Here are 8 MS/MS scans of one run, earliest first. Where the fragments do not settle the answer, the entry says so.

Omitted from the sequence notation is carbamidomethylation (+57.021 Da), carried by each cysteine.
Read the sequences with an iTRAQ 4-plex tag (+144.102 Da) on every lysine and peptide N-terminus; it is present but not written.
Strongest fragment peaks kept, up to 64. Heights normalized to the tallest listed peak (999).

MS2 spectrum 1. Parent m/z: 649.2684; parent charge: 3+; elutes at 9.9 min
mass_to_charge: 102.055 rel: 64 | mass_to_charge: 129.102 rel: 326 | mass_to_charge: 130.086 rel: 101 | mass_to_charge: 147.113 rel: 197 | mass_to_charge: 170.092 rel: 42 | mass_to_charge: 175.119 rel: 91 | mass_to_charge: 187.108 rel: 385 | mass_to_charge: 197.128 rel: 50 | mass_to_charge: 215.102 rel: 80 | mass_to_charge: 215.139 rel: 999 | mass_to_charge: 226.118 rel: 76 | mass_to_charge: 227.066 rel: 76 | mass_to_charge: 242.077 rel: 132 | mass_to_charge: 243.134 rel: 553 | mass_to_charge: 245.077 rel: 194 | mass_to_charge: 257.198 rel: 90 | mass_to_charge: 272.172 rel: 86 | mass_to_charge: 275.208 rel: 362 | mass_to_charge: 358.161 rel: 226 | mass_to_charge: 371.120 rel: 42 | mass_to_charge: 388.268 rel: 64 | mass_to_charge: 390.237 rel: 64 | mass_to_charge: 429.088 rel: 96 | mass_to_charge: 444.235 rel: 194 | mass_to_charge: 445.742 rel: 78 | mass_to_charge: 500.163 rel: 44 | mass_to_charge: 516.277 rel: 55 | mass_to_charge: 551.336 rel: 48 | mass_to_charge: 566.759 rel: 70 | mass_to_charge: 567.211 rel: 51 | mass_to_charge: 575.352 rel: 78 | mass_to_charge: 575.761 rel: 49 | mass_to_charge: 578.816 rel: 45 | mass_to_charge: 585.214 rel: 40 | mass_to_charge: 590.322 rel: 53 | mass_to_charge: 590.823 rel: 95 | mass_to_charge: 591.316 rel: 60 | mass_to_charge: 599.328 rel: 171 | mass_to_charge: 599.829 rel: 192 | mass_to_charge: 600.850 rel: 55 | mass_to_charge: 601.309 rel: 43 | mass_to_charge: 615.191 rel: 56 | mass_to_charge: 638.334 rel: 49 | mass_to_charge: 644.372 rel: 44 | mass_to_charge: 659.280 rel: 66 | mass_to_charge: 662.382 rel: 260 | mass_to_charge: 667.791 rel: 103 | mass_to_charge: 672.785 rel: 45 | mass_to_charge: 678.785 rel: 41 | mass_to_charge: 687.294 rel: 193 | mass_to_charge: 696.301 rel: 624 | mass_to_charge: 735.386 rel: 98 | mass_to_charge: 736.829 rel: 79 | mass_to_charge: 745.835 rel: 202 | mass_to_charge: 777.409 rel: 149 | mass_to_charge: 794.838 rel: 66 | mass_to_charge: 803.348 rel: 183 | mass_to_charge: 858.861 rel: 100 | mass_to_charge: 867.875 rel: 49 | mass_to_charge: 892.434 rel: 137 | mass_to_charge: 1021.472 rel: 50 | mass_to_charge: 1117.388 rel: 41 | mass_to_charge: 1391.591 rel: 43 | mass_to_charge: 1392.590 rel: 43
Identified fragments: no ion series assigned
Peptide matches: none found
Neutral mass: 1944.783 Da

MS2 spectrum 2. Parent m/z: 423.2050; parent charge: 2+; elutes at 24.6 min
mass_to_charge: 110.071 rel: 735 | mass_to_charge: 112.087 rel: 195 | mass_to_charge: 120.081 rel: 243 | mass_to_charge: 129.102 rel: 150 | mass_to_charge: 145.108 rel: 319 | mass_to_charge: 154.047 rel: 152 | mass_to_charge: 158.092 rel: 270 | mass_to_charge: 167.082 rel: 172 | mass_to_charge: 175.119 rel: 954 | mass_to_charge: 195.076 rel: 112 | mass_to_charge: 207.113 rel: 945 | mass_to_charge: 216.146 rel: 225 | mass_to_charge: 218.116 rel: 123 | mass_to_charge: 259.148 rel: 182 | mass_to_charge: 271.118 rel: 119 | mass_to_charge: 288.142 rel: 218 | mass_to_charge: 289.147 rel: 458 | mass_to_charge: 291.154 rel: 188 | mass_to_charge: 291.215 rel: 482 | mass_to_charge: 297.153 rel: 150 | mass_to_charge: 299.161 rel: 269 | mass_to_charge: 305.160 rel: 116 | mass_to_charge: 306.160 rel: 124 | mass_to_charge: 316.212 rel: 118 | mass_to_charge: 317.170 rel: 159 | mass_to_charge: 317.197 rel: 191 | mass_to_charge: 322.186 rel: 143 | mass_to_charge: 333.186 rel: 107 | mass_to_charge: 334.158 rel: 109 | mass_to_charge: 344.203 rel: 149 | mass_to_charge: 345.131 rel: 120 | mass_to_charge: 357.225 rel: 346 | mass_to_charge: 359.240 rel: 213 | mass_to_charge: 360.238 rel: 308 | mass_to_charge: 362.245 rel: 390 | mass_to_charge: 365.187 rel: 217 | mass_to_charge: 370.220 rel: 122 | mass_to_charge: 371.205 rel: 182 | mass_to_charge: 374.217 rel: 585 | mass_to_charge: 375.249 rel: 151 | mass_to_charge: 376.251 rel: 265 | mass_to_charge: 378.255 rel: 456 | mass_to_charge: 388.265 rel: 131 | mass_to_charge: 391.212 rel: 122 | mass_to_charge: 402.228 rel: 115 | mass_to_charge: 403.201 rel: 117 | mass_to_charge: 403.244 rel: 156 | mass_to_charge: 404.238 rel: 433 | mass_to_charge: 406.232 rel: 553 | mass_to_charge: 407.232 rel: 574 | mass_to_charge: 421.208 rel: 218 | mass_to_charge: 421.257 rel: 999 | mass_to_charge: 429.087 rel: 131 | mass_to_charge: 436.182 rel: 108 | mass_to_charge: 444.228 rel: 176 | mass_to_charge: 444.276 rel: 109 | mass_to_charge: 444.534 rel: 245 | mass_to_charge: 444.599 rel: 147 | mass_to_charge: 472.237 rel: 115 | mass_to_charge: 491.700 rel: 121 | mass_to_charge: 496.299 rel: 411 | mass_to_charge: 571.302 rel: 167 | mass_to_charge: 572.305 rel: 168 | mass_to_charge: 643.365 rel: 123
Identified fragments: no ion series assigned
Peptide matches: no confident match
Neutral mass: 844.395 Da

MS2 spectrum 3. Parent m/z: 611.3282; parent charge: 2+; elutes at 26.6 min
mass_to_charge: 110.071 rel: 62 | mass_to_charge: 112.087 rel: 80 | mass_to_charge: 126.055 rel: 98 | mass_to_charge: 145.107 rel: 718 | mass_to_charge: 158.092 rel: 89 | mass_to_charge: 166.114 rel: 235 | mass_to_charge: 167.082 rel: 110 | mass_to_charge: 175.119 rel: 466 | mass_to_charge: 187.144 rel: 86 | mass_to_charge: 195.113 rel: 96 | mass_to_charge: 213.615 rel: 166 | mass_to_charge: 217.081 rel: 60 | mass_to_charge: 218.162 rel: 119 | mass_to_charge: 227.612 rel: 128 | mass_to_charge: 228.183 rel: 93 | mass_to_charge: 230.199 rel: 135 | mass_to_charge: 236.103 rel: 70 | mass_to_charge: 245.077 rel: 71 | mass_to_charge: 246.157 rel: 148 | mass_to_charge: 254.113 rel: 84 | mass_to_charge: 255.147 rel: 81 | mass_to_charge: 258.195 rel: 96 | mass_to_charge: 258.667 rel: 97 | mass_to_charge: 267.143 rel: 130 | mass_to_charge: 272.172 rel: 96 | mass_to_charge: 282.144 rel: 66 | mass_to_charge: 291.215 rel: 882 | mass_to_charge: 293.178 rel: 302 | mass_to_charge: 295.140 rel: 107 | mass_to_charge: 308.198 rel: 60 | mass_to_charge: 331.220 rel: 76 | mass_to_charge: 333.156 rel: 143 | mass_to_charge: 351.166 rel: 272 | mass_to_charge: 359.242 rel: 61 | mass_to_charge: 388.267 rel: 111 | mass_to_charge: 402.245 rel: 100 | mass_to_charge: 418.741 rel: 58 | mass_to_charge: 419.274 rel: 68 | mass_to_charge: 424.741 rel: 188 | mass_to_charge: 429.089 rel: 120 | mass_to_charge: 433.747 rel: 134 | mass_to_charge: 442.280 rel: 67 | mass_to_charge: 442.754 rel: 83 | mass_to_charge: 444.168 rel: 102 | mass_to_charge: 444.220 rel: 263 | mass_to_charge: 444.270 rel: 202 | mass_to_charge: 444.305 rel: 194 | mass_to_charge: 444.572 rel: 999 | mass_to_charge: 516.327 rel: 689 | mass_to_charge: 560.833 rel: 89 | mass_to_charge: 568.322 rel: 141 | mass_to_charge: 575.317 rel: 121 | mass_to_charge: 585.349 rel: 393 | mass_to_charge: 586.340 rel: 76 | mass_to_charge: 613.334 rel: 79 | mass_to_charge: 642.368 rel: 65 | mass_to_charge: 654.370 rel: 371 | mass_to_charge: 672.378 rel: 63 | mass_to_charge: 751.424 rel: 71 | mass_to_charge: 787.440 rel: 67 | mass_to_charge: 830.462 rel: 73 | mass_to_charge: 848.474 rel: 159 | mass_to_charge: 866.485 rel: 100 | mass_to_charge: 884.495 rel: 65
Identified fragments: no ion series assigned
Peptide matches: unassigned
Neutral mass: 1220.642 Da

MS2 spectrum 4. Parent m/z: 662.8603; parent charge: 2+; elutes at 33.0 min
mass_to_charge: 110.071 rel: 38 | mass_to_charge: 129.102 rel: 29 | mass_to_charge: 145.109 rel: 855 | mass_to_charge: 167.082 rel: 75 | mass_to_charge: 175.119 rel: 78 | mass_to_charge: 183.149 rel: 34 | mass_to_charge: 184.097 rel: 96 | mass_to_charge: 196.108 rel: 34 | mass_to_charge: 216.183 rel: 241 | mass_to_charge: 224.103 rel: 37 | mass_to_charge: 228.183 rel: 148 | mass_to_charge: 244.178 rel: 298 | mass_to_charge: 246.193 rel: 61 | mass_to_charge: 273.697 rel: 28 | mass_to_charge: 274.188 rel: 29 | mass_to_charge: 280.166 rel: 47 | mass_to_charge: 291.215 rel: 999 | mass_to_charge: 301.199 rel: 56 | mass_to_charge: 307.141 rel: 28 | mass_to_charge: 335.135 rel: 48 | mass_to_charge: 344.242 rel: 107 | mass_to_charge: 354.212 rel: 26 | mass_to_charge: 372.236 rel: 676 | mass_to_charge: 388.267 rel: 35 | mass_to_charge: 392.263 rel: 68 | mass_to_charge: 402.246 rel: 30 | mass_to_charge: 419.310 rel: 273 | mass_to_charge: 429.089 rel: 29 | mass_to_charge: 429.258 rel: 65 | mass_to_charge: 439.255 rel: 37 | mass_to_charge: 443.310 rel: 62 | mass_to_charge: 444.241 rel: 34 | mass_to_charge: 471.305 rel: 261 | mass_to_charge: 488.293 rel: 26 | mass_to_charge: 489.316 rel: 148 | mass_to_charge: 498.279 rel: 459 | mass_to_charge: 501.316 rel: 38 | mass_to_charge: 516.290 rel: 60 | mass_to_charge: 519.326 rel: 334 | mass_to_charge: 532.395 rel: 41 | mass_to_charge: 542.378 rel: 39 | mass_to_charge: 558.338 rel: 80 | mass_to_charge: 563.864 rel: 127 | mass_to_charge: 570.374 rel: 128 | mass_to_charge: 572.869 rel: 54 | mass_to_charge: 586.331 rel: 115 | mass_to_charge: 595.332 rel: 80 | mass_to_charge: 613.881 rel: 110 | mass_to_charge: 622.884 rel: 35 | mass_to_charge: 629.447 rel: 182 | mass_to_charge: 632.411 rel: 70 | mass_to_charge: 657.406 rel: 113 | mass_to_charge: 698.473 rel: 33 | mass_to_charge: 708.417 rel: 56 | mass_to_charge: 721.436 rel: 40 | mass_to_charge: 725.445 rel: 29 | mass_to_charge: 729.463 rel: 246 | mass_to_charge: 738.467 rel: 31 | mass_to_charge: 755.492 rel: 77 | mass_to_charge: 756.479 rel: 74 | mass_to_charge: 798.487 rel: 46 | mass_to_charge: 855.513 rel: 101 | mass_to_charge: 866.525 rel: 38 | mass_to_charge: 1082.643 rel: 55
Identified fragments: no ion series assigned
Peptide matches: no reliable match
Neutral mass: 1323.706 Da

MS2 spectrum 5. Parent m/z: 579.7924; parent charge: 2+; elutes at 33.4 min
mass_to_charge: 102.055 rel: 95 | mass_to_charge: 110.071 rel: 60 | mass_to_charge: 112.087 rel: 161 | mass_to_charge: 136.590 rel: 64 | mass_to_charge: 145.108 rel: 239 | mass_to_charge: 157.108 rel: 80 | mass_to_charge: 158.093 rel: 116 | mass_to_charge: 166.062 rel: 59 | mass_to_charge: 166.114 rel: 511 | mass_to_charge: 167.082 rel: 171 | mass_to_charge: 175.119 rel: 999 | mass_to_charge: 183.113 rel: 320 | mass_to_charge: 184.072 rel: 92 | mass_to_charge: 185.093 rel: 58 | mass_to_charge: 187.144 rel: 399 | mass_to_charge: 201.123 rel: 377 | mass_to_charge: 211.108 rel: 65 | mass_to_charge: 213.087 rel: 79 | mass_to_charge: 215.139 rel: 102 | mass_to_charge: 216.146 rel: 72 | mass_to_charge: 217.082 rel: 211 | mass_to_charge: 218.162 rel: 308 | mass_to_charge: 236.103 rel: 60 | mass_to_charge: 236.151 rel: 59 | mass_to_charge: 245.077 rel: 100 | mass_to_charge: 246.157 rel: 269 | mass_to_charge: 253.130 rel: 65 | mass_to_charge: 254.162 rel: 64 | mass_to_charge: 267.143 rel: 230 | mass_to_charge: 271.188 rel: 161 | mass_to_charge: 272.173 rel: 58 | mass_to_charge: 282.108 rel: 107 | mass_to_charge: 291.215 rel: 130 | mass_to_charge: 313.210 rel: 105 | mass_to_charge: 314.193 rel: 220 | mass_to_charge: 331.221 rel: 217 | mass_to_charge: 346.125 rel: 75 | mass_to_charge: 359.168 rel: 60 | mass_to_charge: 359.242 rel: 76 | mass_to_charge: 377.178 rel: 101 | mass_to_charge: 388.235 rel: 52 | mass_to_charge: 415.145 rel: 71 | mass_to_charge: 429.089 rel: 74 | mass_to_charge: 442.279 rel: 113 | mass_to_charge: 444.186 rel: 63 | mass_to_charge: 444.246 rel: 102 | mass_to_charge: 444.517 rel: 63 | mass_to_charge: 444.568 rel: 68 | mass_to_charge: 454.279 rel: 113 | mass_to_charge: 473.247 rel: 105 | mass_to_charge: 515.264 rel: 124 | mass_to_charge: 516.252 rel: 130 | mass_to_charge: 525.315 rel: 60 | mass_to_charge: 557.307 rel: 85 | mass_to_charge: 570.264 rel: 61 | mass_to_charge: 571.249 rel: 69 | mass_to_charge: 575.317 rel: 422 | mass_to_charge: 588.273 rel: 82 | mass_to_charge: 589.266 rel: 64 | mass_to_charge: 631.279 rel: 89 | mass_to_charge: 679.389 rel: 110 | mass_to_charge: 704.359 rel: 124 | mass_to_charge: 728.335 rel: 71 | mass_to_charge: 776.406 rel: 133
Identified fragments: no ion series assigned
Peptide matches: unassigned
Neutral mass: 1157.570 Da

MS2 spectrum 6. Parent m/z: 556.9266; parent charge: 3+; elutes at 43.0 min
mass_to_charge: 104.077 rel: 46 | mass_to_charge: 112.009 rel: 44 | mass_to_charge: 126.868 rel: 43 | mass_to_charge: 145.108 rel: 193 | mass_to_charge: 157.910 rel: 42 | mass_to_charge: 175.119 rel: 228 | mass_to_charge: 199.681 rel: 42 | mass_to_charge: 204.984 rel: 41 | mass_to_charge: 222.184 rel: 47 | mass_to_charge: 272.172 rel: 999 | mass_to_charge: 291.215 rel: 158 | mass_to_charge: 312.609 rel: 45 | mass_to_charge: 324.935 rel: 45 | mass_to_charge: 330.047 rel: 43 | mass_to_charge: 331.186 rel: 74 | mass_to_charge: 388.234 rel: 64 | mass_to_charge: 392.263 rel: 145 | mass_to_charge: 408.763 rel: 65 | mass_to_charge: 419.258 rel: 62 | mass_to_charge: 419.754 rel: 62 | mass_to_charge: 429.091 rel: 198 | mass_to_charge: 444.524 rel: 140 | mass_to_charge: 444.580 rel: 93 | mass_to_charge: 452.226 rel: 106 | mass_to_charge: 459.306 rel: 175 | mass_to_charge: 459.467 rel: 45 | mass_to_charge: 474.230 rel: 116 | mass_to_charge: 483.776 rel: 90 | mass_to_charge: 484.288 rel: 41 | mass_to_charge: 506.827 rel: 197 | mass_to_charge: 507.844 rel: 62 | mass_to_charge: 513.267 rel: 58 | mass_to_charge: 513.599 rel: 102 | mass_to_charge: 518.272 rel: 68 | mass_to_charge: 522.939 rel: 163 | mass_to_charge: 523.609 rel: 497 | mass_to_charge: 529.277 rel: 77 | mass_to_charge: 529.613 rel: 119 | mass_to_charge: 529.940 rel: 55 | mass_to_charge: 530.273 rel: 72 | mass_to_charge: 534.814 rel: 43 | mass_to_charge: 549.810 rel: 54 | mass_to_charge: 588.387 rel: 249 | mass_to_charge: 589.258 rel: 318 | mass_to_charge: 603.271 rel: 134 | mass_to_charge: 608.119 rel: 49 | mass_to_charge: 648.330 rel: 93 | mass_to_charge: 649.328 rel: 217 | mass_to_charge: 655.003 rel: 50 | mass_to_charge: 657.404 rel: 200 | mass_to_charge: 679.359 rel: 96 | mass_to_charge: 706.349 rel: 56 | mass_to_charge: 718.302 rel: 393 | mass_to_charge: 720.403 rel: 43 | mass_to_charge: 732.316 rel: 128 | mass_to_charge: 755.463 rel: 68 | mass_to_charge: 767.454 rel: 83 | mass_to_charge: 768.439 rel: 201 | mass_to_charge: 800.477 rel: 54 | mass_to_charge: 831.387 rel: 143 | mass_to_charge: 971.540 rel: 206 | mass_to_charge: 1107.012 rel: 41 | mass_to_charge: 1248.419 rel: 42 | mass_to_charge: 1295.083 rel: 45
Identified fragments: no ion series assigned
Peptide matches: no reliable match
Neutral mass: 1667.758 Da

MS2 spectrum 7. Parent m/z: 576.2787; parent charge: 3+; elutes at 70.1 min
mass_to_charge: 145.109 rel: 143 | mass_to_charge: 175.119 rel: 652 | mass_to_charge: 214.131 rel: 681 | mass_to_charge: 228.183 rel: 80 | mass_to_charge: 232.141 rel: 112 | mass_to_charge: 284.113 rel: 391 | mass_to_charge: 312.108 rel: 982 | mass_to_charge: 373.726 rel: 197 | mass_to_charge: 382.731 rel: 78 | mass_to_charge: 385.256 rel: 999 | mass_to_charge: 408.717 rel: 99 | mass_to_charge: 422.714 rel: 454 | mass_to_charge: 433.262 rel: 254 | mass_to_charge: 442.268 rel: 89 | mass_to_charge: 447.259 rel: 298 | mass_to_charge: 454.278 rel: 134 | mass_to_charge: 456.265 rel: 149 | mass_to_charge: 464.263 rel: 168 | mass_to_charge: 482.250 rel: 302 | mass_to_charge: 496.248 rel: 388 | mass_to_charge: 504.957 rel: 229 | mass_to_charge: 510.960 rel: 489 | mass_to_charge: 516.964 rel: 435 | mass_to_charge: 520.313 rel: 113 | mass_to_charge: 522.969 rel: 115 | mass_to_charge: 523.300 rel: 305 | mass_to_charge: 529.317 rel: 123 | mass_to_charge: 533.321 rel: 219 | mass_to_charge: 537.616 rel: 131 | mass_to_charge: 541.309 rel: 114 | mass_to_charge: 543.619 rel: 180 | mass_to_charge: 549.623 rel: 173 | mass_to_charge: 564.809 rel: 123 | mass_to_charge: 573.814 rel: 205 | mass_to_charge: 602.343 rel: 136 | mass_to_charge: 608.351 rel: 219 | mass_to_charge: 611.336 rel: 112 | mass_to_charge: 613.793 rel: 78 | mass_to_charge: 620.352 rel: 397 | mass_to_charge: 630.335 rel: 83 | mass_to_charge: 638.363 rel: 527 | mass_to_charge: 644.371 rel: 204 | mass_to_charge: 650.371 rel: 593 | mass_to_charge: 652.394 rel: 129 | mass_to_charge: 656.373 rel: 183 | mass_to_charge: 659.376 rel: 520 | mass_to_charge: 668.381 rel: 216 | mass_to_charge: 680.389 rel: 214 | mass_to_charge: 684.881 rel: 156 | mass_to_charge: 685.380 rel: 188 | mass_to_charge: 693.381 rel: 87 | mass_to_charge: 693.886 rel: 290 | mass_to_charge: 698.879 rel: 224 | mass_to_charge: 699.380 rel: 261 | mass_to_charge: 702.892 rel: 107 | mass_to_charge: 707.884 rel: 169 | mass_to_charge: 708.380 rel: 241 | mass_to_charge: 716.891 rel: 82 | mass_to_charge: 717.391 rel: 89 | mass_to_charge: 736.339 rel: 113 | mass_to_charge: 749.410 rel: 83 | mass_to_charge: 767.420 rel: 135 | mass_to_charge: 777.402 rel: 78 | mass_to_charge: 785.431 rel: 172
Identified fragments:
y3: 385.256
b1: 312.108
y1: 175.119
y6-H3PO4: 638.363
y10-H3PO4²⁺: 659.376
b4²⁺: 422.714
a1: 284.113
b5²⁺: 496.248
b5-H3PO4²⁺: 447.259
PYK internal: 533.321
PYKF internal: 680.389
b4-H3PO4²⁺: 373.726
precursor-H3PO4³⁺: 543.619
y7-H3PO4: 785.431
whole tag: 145.109
y4-H3PO4: 454.278
y8-H3PO4²⁺: 529.317
y5-H3PO4: 541.309
y6: 736.339
Peptide matches:
* S(+79.97)PYKFPSS(+79.97)PLR [0.98]
Error: +0.4 ppm
Intensity explained: 43%
From protein: Retinoblastoma-associated protein (RB1, P06400)
Location: 788-798
Neutral mass: 1725.814 Da

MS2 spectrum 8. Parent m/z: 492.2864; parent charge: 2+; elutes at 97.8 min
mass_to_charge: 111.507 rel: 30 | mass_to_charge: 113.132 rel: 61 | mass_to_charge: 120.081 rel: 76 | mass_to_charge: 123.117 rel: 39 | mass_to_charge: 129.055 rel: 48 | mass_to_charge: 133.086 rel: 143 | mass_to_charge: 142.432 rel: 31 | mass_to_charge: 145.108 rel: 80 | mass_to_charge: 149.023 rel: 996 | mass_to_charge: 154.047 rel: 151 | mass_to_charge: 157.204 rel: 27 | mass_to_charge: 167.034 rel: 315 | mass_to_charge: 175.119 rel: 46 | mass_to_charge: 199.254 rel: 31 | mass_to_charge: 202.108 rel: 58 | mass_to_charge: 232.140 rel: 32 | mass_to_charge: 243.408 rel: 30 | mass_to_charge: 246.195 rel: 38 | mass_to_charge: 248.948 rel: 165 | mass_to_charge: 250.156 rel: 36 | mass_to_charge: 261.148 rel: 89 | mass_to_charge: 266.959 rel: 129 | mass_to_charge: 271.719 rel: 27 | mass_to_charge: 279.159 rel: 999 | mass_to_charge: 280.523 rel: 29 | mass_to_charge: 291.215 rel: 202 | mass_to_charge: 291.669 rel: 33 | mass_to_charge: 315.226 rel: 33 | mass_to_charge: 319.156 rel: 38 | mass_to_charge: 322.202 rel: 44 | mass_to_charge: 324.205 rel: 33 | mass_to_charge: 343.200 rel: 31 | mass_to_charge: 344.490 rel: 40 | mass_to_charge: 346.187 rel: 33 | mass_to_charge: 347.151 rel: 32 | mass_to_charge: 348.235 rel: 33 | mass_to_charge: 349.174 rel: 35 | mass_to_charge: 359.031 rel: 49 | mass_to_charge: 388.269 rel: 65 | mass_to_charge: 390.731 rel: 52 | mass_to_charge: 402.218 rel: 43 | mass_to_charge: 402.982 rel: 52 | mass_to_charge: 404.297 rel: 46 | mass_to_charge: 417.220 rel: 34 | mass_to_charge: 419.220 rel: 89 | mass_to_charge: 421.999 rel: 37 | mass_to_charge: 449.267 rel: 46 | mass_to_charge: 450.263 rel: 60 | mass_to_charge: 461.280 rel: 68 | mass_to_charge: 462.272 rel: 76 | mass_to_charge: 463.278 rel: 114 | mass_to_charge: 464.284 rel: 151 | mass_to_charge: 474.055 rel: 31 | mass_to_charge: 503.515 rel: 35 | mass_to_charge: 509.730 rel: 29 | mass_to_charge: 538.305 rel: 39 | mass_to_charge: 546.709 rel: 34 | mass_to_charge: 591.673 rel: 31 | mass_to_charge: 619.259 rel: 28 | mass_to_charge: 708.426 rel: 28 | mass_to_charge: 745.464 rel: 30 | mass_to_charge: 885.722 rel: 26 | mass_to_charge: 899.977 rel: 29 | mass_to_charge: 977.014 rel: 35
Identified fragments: no ion series assigned
Peptide matches: unidentified
Neutral mass: 982.558 Da

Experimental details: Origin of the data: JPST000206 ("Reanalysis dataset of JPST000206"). The sample analysed here came from Homo sapiens. Quantitative phosphoproteomics comparing a metastatic clone of the colorectal cancer cell line HCT116 with its non-metastatic parent clone. IMAC phosphopeptide enrichment, iTRAQ labelling (metastatic 116/117, parent 114/115), SCX fractionation, reversed-phase LC-MS/MS on LTQ Orbitrap Velos with HCD or CID fragmentation. Sample details: strain: HCT116; material: cells; extract: IMAC phosphopeptide enrichment; itraq mix: metastatic clone (116, 117) and non-metastatic parent clone (114, 115). Cleaved with trypsin. Mass spectrometer used: LTQ Orbitrap Velos.